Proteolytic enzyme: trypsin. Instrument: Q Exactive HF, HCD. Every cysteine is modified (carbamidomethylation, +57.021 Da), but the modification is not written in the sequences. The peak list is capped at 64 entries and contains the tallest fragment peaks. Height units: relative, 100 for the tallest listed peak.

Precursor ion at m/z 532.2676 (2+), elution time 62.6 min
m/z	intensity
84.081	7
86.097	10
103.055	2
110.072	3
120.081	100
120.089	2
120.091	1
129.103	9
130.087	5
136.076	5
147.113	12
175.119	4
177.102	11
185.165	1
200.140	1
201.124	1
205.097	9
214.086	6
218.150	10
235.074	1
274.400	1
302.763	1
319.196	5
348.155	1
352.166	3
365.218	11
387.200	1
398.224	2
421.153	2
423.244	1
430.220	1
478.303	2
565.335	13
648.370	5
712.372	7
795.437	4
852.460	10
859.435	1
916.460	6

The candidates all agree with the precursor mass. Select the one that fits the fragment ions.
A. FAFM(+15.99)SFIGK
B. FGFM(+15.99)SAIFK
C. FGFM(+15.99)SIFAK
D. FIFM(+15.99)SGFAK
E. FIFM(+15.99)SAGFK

C
b and y ions matched: 2 for A, 9 for B, 11 for C, 4 for D and 2 for E.

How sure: high, 99%
Peak identities:
ion	m/z
imm(F)	120.08
y5	565.34
y1	147.11
a2	177.10
y3	365.22
imm(L/I)	86.10
y2	218.15
y8-CH4SO	852.46
y1-H2O	129.10
b2	205.10
imm(K-NH3)	84.08
y6	712.37
y8	916.46
y6-CH4SO	648.37
y1-NH3	130.09
y7-CH4SO	795.44
b3	352.17
y4	478.30
y7-CH4SO++	398.22
y7	859.44
y2-H2O	200.14
y2-NH3	201.12
y7++	430.22
int(M(+15.99)S)	235.07